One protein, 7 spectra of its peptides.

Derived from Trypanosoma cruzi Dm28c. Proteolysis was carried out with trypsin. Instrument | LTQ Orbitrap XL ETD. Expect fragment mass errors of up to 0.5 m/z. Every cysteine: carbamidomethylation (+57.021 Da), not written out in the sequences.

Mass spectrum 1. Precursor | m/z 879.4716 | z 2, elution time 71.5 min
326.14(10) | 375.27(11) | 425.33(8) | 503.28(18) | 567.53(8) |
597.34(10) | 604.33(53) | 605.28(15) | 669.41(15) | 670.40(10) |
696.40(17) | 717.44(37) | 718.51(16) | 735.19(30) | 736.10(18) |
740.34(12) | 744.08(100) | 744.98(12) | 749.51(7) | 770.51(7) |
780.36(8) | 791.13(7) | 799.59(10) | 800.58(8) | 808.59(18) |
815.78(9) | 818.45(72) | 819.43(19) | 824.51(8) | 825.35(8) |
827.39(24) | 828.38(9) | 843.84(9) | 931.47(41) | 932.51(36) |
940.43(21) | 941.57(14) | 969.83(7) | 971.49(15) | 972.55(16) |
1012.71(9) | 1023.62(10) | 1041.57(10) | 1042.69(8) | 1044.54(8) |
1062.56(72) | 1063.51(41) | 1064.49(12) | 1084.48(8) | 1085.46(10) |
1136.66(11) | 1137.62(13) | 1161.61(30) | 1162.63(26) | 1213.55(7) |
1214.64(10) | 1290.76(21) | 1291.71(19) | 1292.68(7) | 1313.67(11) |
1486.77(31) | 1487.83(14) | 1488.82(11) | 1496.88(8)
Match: AAEPVEVMLTLTQLDK, probability 0.99
Labelled peaks:
326.14(10) (unassigned) | 375.27(11) (y3+) | 425.33(8) (unassigned) | 503.28(18) (y4+) | 567.53(8) (unassigned) |
597.34(10) (b6+) | 604.33(53) (y5+) | 605.28(15) (y5+ 13C) | 669.41(15) (unassigned) | 670.40(10) (unassigned) |
696.40(17) (b7+) | 717.44(37) (y6+) | 718.51(16) (y6+ 13C) | 735.19(30) (unassigned) | 736.10(18) (unassigned) |
740.34(12) (unassigned) | 744.08(100) (y13++) | 744.98(12) (unassigned) | 749.51(7) (unassigned) | 770.51(7) (unassigned) |
780.36(8) (unassigned) | 791.13(7) (unassigned) | 799.59(10) (unassigned) | 800.58(8) (unassigned) | 808.59(18) (y14++) |
815.78(9) (unassigned) | 818.45(72) (y7+) | 819.43(19) (y7+ 13C) | 824.51(8) (unassigned) | 825.35(8) (unassigned) |
827.39(24) (b8+) | 828.38(9) (b8+ 13C) | 843.84(9) (y15++) | 931.47(41) (y8+) | 932.51(36) (unassigned) |
940.43(21) (b9+) | 941.57(14) (b9+ 13C) | 969.83(7) (unassigned) | 971.49(15) (unassigned) | 972.55(16) (unassigned) |
1012.71(9) (unassigned) | 1023.62(10) (unassigned) | 1041.57(10) (b10+) | 1042.69(8) (b10+ 13C) | 1044.54(8) (y9-H2O+) |
1062.56(72) (y9+) | 1063.51(41) (y9+ 13C) | 1064.49(12) (unassigned) | 1084.48(8) (unassigned) | 1085.46(10) (unassigned) |
1136.66(11) (b11-H2O+) | 1137.62(13) (unassigned) | 1161.61(30) (y10+) | 1162.63(26) (y10+ 13C) | 1213.55(7) (unassigned) |
1214.64(10) (unassigned) | 1290.76(21) (y11+) | 1291.71(19) (y11+ 13C) | 1292.68(7) (unassigned) | 1313.67(11) (unassigned) |
1486.77(31) (y13+) | 1487.83(14) (y13+ 13C) | 1488.82(11) (unassigned) | 1496.88(8) (b14+)

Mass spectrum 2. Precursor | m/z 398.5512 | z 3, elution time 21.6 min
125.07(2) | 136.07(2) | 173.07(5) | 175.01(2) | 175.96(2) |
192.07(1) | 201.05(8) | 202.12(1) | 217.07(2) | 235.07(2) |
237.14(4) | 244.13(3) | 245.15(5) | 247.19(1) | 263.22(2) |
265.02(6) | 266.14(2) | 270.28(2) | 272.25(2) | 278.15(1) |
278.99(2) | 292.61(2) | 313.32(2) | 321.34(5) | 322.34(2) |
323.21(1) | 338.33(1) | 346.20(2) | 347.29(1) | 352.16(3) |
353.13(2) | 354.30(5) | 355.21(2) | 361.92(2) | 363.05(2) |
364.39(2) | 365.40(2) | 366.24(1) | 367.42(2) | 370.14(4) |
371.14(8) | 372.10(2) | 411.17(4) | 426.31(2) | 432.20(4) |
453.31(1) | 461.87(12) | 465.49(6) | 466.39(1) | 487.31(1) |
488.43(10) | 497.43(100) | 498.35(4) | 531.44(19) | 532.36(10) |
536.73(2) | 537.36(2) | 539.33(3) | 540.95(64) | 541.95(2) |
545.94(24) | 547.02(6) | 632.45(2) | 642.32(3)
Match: LSATNPALHNR, probability 0.99
Labelled peaks:
125.07(2) (unassigned) | 136.07(2) (unassigned) | 173.07(5) (a2+) | 175.01(2) (unassigned) | 175.96(2) (unassigned) |
192.07(1) (unassigned) | 201.05(8) (b2+) | 202.12(1) (unassigned) | 217.07(2) (unassigned) | 235.07(2) (unassigned) |
237.14(4) (unassigned) | 244.13(3) (unassigned) | 245.15(5) (unassigned) | 247.19(1) (unassigned) | 263.22(2) (unassigned) |
265.02(6) (unassigned) | 266.14(2) (unassigned) | 270.28(2) (unassigned) | 272.25(2) (unassigned) | 278.15(1) (unassigned) |
278.99(2) (unassigned) | 292.61(2) (unassigned) | 313.32(2) (unassigned) | 321.34(5) (unassigned) | 322.34(2) (unassigned) |
323.21(1) (unassigned) | 338.33(1) (unassigned) | 346.20(2) (unassigned) | 347.29(1) (unassigned) | 352.16(3) (unassigned) |
353.13(2) (unassigned) | 354.30(5) (y6++) | 355.21(2) (unassigned) | 361.92(2) (unassigned) | 363.05(2) (unassigned) |
364.39(2) (unassigned) | 365.40(2) (unassigned) | 366.24(1) (unassigned) | 367.42(2) (unassigned) | 370.14(4) (unassigned) |
371.14(8) (unassigned) | 372.10(2) (unassigned) | 411.17(4) (unassigned) | 426.31(2) (unassigned) | 432.20(4) (unassigned) |
453.31(1) (unassigned) | 461.87(12) (y8++) | 465.49(6) (unassigned) | 466.39(1) (unassigned) | 487.31(1) (unassigned) |
488.43(10) (y9-H2O++) | 497.43(100) (y9++) | 498.35(4) (unassigned) | 531.44(19) (unassigned) | 532.36(10) (unassigned) |
536.73(2) (unassigned) | 537.36(2) (unassigned) | 539.33(3) (y4+) | 540.95(64) (y10++) | 541.95(2) (unassigned) |
545.94(24) (unassigned) | 547.02(6) (unassigned) | 632.45(2) (unassigned) | 642.32(3) (unassigned)

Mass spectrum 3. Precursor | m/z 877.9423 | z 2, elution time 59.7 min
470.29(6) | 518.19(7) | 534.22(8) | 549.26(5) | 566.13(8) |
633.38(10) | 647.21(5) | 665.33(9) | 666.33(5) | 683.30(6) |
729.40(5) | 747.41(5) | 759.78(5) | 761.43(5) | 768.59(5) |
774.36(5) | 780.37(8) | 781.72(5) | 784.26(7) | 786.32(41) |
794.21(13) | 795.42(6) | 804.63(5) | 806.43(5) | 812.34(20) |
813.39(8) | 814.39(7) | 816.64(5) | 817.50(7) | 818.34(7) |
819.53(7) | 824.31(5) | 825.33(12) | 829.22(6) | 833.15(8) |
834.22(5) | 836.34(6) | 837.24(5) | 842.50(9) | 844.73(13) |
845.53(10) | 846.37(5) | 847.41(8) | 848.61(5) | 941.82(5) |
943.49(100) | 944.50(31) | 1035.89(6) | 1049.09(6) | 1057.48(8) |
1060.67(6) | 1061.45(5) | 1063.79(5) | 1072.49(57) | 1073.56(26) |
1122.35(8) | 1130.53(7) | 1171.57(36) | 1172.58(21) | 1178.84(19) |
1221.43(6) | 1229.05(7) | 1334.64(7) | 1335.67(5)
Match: GEFSYVEPNVVLM[+15.9949]VR, probability 0.99
Labelled peaks:
470.29(6) (unassigned) | 518.19(7) (unassigned) | 534.22(8) (y4+) | 549.26(5) (unassigned) | 566.13(8) (b5-H2O+) |
633.38(10) (y5+) | 647.21(5) (unassigned) | 665.33(9) (b6-H2O+) | 666.33(5) (b6-H2O+ 13C) | 683.30(6) (b6+) |
729.40(5) (unassigned) | 747.41(5) (unassigned) | 759.78(5) (unassigned) | 761.43(5) (unassigned) | 768.59(5) (unassigned) |
774.36(5) (unassigned) | 780.37(8) (unassigned) | 781.72(5) (unassigned) | 784.26(7) (a7+) | 786.32(41) (unassigned) |
794.21(13) (b7-H2O+) | 795.42(6) (unassigned) | 804.63(5) (unassigned) | 806.43(5) (unassigned) | 812.34(20) (b7+) |
813.39(8) (b7+ 13C) | 814.39(7) (unassigned) | 816.64(5) (unassigned) | 817.50(7) (unassigned) | 818.34(7) (unassigned) |
819.53(7) (unassigned) | 824.31(5) (unassigned) | 825.33(12) (unassigned) | 829.22(6) (unassigned) | 833.15(8) (unassigned) |
834.22(5) (unassigned) | 836.34(6) (unassigned) | 837.24(5) (unassigned) | 842.50(9) (unassigned) | 844.73(13) (unassigned) |
845.53(10) (unassigned) | 846.37(5) (unassigned) | 847.41(8) (unassigned) | 848.61(5) (unassigned) | 941.82(5) (unassigned) |
943.49(100) (y8+) | 944.50(31) (y8+ 13C) | 1035.89(6) (unassigned) | 1049.09(6) (unassigned) | 1057.48(8) (unassigned) |
1060.67(6) (unassigned) | 1061.45(5) (unassigned) | 1063.79(5) (unassigned) | 1072.49(57) (y9+) | 1073.56(26) (y9+ 13C) |
1122.35(8) (b10+) | 1130.53(7) (unassigned) | 1171.57(36) (y10+) | 1172.58(21) (y10+ 13C) | 1178.84(19) (unassigned) |
1221.43(6) (b11+) | 1229.05(7) (unassigned) | 1334.64(7) (unassigned) | 1335.67(5) (unassigned)

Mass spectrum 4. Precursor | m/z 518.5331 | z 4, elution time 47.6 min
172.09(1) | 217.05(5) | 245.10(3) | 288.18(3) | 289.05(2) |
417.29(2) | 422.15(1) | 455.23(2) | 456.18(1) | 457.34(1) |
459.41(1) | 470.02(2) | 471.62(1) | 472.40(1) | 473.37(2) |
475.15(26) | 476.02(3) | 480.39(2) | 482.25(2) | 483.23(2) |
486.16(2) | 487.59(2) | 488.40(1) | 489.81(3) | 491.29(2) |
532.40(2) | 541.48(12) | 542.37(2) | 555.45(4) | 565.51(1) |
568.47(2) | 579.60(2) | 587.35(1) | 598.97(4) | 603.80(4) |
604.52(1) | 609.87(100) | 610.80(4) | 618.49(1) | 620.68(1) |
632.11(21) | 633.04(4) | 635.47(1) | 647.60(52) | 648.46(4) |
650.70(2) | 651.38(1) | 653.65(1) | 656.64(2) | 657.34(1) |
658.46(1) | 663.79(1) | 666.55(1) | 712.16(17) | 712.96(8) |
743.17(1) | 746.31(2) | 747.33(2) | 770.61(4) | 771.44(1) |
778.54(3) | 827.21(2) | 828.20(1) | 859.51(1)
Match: MLYRPDVDGRPIAAVEIR, probability 0.99
Labelled peaks:
172.09(1) (unassigned) | 217.05(5) (a2+) | 245.10(3) (b2+) | 288.18(3) (y2+) | 289.05(2) (unassigned) |
417.29(2) (y3+) | 422.15(1) (unassigned) | 455.23(2) (unassigned) | 456.18(1) (unassigned) | 457.34(1) (unassigned) |
459.41(1) (unassigned) | 470.02(2) (unassigned) | 471.62(1) (unassigned) | 472.40(1) (unassigned) | 473.37(2) (unassigned) |
475.15(26) (unassigned) | 476.02(3) (unassigned) | 480.39(2) (unassigned) | 482.25(2) (unassigned) | 483.23(2) (unassigned) |
486.16(2) (unassigned) | 487.59(2) (unassigned) | 488.40(1) (unassigned) | 489.81(3) (unassigned) | 491.29(2) (unassigned) |
532.40(2) (unassigned) | 541.48(12) (y10++) | 542.37(2) (unassigned) | 555.45(4) (unassigned) | 565.51(1) (unassigned) |
568.47(2) (unassigned) | 579.60(2) (unassigned) | 587.35(1) (unassigned) | 598.97(4) (y11++) | 603.80(4) (unassigned) |
604.52(1) (unassigned) | 609.87(100) (y16+++) | 610.80(4) (unassigned) | 618.49(1) (unassigned) | 620.68(1) (unassigned) |
632.11(21) (unassigned) | 633.04(4) (unassigned) | 635.47(1) (unassigned) | 647.60(52) (y17+++) | 648.46(4) (unassigned) |
650.70(2) (unassigned) | 651.38(1) (unassigned) | 653.65(1) (unassigned) | 656.64(2) (unassigned) | 657.34(1) (unassigned) |
658.46(1) (unassigned) | 663.79(1) (unassigned) | 666.55(1) (unassigned) | 712.16(17) (unassigned) | 712.96(8) (unassigned) |
743.17(1) (unassigned) | 746.31(2) (unassigned) | 747.33(2) (unassigned) | 770.61(4) (unassigned) | 771.44(1) (unassigned) |
778.54(3) (b14++) | 827.21(2) (unassigned) | 828.20(1) (unassigned) | 859.51(1) (unassigned)

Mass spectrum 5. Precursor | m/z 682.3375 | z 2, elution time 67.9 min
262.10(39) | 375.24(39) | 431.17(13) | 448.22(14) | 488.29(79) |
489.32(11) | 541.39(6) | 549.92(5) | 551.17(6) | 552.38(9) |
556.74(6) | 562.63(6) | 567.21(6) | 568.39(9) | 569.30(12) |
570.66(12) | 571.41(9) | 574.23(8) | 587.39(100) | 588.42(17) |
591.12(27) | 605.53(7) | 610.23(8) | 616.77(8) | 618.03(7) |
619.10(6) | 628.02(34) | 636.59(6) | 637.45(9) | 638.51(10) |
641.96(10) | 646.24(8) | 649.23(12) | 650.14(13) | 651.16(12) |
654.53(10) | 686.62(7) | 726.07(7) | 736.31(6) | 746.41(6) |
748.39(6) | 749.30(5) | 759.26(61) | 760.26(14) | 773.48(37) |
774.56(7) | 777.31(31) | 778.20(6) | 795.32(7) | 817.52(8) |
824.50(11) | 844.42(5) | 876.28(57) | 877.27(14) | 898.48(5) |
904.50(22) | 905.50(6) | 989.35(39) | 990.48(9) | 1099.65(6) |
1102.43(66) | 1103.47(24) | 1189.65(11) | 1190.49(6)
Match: [-17.0265]-QFDGCSVVLLSR, probability 0.99
Labelled peaks:
262.10(39) (y2+) | 375.24(39) (y3+) | 431.17(13) (b4+) | 448.22(14) (unassigned) | 488.29(79) (y4+) |
489.32(11) (y4+ 13C) | 541.39(6) (unassigned) | 549.92(5) (unassigned) | 551.17(6) (unassigned) | 552.38(9) (unassigned) |
556.74(6) (unassigned) | 562.63(6) (unassigned) | 567.21(6) (unassigned) | 568.39(9) (unassigned) | 569.30(12) (y5-H2O+) |
570.66(12) (unassigned) | 571.41(9) (unassigned) | 574.23(8) (b5-NH3+) | 587.39(100) (y5+) | 588.42(17) (y5+ 13C) |
591.12(27) (b5+) | 605.53(7) (unassigned) | 610.23(8) (unassigned) | 616.77(8) (unassigned) | 618.03(7) (unassigned) |
619.10(6) (unassigned) | 628.02(34) (unassigned) | 636.59(6) (unassigned) | 637.45(9) (unassigned) | 638.51(10) (unassigned) |
641.96(10) (unassigned) | 646.24(8) (unassigned) | 649.23(12) (unassigned) | 650.14(13) (unassigned) | 651.16(12) (unassigned) |
654.53(10) (unassigned) | 686.62(7) (unassigned) | 726.07(7) (unassigned) | 736.31(6) (unassigned) | 746.41(6) (unassigned) |
748.39(6) (unassigned) | 749.30(5) (unassigned) | 759.26(61) (b7-H2O+) | 760.26(14) (unassigned) | 773.48(37) (y7+) |
774.56(7) (y7+ 13C) | 777.31(31) (b7+) | 778.20(6) (b7+ 13C) | 795.32(7) (unassigned) | 817.52(8) (unassigned) |
824.50(11) (unassigned) | 844.42(5) (unassigned) | 876.28(57) (b8+) | 877.27(14) (b8+ 13C) | 898.48(5) (unassigned) |
904.50(22) (unassigned) | 905.50(6) (unassigned) | 989.35(39) (b9+) | 990.48(9) (y9+) | 1099.65(6) (unassigned) |
1102.43(66) (b10+) | 1103.47(24) (b10+ 13C) | 1189.65(11) (b11+) | 1190.49(6) (b11+ 13C)

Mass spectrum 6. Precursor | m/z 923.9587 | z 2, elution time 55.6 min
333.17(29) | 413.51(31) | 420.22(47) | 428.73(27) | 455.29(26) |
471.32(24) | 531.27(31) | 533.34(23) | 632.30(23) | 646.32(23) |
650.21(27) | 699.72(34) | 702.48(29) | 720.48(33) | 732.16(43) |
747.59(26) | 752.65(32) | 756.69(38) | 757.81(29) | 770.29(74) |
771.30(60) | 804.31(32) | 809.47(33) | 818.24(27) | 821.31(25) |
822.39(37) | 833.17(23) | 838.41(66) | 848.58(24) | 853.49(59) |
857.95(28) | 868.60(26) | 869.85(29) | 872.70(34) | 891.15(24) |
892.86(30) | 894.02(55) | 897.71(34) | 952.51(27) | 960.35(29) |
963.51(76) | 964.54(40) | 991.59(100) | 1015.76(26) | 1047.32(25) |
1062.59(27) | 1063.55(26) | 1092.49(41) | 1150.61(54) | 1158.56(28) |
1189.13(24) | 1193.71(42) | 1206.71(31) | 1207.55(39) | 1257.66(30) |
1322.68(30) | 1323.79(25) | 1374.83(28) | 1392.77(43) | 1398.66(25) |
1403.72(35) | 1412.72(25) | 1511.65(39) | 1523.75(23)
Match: VIELADGSVDEEGILCK, probability 0.99
Labelled peaks:
333.17(29) (unassigned) | 413.51(31) (unassigned) | 420.22(47) (y3+) | 428.73(27) (unassigned) | 455.29(26) (b4+) |
471.32(24) (unassigned) | 531.27(31) (unassigned) | 533.34(23) (y4+) | 632.30(23) (unassigned) | 646.32(23) (unassigned) |
650.21(27) (unassigned) | 699.72(34) (unassigned) | 702.48(29) (y6-NH3+) | 720.48(33) (unassigned) | 732.16(43) (unassigned) |
747.59(26) (unassigned) | 752.65(32) (unassigned) | 756.69(38) (unassigned) | 757.81(29) (unassigned) | 770.29(74) (unassigned) |
771.30(60) (unassigned) | 804.31(32) (unassigned) | 809.47(33) (unassigned) | 818.24(27) (y15++) | 821.31(25) (unassigned) |
822.39(37) (unassigned) | 833.17(23) (unassigned) | 838.41(66) (unassigned) | 848.58(24) (y7+) | 853.49(59) (unassigned) |
857.95(28) (unassigned) | 868.60(26) (unassigned) | 869.85(29) (unassigned) | 872.70(34) (unassigned) | 891.15(24) (unassigned) |
892.86(30) (unassigned) | 894.02(55) (unassigned) | 897.71(34) (unassigned) | 952.51(27) (unassigned) | 960.35(29) (unassigned) |
963.51(76) (y8+) | 964.54(40) (y8+ 13C) | 991.59(100) (unassigned) | 1015.76(26) (unassigned) | 1047.32(25) (unassigned) |
1062.59(27) (y9+) | 1063.55(26) (unassigned) | 1092.49(41) (unassigned) | 1150.61(54) (unassigned) | 1158.56(28) (unassigned) |
1189.13(24) (unassigned) | 1193.71(42) (unassigned) | 1206.71(31) (y11+) | 1207.55(39) (unassigned) | 1257.66(30) (b12+) |
1322.68(30) (unassigned) | 1323.79(25) (unassigned) | 1374.83(28) (unassigned) | 1392.77(43) (y13+) | 1398.66(25) (unassigned) |
1403.72(35) (unassigned) | 1412.72(25) (unassigned) | 1511.65(39) (unassigned) | 1523.75(23) (unassigned)

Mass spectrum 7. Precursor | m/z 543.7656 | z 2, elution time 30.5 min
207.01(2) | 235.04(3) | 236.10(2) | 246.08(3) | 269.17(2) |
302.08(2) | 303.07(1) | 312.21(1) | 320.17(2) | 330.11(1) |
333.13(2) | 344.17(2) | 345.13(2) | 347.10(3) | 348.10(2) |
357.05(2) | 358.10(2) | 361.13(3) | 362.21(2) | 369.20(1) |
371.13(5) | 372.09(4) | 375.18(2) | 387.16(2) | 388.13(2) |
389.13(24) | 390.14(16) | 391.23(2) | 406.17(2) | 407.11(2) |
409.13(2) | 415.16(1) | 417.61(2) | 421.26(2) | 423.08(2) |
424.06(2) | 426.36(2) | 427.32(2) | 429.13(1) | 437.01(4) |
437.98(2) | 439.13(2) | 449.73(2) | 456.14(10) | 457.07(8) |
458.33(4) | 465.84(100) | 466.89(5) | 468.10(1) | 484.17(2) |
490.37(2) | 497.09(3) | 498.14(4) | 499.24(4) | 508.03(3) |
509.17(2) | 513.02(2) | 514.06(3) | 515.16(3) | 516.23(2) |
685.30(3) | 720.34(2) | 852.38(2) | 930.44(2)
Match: GVPLDM[+15.9949]PDAR, probability 0.99
Labelled peaks:
207.01(2) (unassigned) | 235.04(3) (unassigned) | 236.10(2) (unassigned) | 246.08(3) (y2+) | 269.17(2) (unassigned) |
302.08(2) (unassigned) | 303.07(1) (unassigned) | 312.21(1) (unassigned) | 320.17(2) (unassigned) | 330.11(1) (unassigned) |
333.13(2) (unassigned) | 344.17(2) (unassigned) | 345.13(2) (unassigned) | 347.10(3) (unassigned) | 348.10(2) (unassigned) |
357.05(2) (unassigned) | 358.10(2) (unassigned) | 361.13(3) (y3+) | 362.21(2) (unassigned) | 369.20(1) (unassigned) |
371.13(5) (unassigned) | 372.09(4) (unassigned) | 375.18(2) (unassigned) | 387.16(2) (unassigned) | 388.13(2) (unassigned) |
389.13(24) (unassigned) | 390.14(16) (unassigned) | 391.23(2) (unassigned) | 406.17(2) (unassigned) | 407.11(2) (unassigned) |
409.13(2) (unassigned) | 415.16(1) (unassigned) | 417.61(2) (unassigned) | 421.26(2) (unassigned) | 423.08(2) (unassigned) |
424.06(2) (unassigned) | 426.36(2) (unassigned) | 427.32(2) (unassigned) | 429.13(1) (unassigned) | 437.01(4) (unassigned) |
437.98(2) (unassigned) | 439.13(2) (unassigned) | 449.73(2) (unassigned) | 456.14(10) (unassigned) | 457.07(8) (unassigned) |
458.33(4) (y4+) | 465.84(100) (y8++) | 466.89(5) (unassigned) | 468.10(1) (unassigned) | 484.17(2) (unassigned) |
490.37(2) (unassigned) | 497.09(3) (unassigned) | 498.14(4) (unassigned) | 499.24(4) (unassigned) | 508.03(3) (unassigned) |
509.17(2) (unassigned) | 513.02(2) (unassigned) | 514.06(3) (unassigned) | 515.16(3) (unassigned) | 516.23(2) (unassigned) |
685.30(3) (unassigned) | 720.34(2) (unassigned) | 852.38(2) (unassigned) | 930.44(2) (y8+)

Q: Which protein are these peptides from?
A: Cytoskeleton-associated protein CAP5.5 (TCDM_05540, V5DES7).

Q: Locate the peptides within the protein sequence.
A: VIELADGSVDEEGILCK (194-210), MLYRPDVDGRPIAAVEIR (229-246), QFDGCSVVLLSR (514-525), GEFSYVEPNVVLMVR (535-549), AAEPVEVMLTLTQLDK (550-565), GVPLDMPDAR (567-576), LSATNPALHNR (670-680).

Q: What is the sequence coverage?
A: Coverage by residue: 99 of 792 (12%).